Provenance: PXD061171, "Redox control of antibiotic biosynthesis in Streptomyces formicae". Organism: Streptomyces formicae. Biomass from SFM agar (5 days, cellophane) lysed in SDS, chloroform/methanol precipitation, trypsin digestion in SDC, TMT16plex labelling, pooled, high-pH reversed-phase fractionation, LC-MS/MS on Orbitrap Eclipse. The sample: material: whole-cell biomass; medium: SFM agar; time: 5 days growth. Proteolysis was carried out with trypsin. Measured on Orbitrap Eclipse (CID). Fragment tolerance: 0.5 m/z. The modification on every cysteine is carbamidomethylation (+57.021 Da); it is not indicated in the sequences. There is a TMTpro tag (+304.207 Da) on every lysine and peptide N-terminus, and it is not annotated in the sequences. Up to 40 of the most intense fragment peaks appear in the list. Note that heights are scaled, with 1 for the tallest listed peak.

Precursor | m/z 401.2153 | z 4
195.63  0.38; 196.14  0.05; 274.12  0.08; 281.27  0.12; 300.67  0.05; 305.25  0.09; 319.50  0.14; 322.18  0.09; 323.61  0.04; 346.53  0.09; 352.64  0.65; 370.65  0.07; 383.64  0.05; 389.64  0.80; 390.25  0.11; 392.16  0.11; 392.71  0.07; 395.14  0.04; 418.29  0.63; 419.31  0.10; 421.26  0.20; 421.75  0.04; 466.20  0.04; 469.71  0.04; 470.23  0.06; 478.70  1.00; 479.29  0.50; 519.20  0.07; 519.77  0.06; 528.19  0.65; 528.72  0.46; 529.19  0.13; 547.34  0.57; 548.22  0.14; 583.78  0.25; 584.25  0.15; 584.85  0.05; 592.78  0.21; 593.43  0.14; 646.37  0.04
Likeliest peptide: IEVDTHHAYGR (high, 99%)
Mods: only the fixed ones
Molecular formula: C64[13C]7H109N19[15N]2O21
Mass error: +2.4 ppm
Explained intensity: 58%
Cleavages seen: 7 of 10
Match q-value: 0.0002
Precursor neutral mass: 1600.832 Da
Residues the ladder does not order: Y9-R11
Explained peaks:
478.70	y8++
352.64	y9+++
528.19	y9++
418.29	b1
547.34	b2
583.78	y10-H2O++
592.78	y10++
421.26	y7++
548.22	b2 isotope
319.50	y8+++
281.27	y7+++
390.25	a1
419.31	b1 isotope
370.65	y6++
646.37	b3
395.14	y3
466.20	y4